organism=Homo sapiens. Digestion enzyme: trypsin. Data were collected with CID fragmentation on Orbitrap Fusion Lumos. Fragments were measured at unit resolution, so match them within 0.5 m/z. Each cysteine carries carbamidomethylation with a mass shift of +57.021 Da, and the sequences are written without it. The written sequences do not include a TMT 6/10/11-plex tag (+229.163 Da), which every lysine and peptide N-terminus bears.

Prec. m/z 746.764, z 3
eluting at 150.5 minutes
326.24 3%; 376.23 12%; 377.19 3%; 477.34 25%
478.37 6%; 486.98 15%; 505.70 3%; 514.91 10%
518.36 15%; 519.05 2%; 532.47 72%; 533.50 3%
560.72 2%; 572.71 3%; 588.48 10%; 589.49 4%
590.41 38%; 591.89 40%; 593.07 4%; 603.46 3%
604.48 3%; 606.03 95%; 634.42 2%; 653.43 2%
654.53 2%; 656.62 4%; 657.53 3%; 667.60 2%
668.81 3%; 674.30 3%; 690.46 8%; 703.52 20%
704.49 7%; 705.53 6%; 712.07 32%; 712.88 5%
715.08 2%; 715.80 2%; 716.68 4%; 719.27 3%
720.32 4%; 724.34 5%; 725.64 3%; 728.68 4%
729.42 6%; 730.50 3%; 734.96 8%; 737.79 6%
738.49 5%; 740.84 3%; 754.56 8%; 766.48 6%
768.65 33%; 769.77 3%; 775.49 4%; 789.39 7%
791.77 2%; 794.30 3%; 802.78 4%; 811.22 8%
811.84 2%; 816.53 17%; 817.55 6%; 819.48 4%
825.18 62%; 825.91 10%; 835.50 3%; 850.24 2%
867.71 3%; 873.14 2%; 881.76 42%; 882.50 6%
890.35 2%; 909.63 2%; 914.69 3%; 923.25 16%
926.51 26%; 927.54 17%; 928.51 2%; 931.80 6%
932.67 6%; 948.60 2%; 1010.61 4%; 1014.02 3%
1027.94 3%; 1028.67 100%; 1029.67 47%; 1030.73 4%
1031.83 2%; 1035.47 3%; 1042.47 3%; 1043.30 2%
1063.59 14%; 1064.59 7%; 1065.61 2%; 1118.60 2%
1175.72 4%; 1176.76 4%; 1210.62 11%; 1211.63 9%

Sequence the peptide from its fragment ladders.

The precursor appears at m/z 746.764 with charge 3+; its neutral mass is 2237.270 Da.

y series, read from the C-terminus, beginning at water plus a proton (19.018):
y1 376.23: +357.21 = K(+229.16)
y2 477.34: +101.11 = T
y3 590.41: +113.07 = L/I
y4 703.52: +113.11 = L/I
y5 816.53: +113.01 = L/I
y7 1028.67: +212.14 = a mass that would fit D + P, or L/I + V
y8 1175.72: +147.05 = F
Mass difference, last y ion to MH+: 1062.56 = a gap, left open

b ions: N-terminus first, starting mass one proton (1.007):
b 603.46: +602.45 = a gap, left open
b 766.48: +163.02 = Y
b 926.51: +160.03 = C(+57.02)
b 1063.59: +137.08 = H
b 1210.62: +147.03 = F

From these steps alone: (602.45 Da)YCHF(212.14 Da)LLLTK. I and L are not distinguished.

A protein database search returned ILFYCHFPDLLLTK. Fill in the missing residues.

602.45 = [TMT6plex]-ILF (calculated 602.399)
212.14 = PD (calculated 212.080)
Whole peptide: calculated 2237.269 Da, measured 2237.270.

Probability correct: 0.99
Fragment ions: 376.23 y1+ | 377.19 y1+ M+1 | 477.34 y2+ | 478.37 y2+ M+1 | 514.91 y7++ | 532.47 b6++ | 588.48 y8++ | 590.41 y3+ | 603.46 b3+ | 606.03 b7++ | 703.52 y4+ | 704.49 y4+ M+1 | 712.07 b9++ | 766.48 b4+ | 768.65 b10++ | 816.53 y5+ | 817.55 y5+ M+1 | 825.18 b11++ | 881.76 b12++ | 923.25 b13-H2O++ | 926.51 b5+ | 927.54 b5+ M+1 | 1028.67 y7+ | 1029.67 y7+ M+1 | 1063.59 b6+ | 1064.59 b6+ M+1 | 1175.72 y8+ | 1210.62 b7+ | 1211.63 b7+ M+1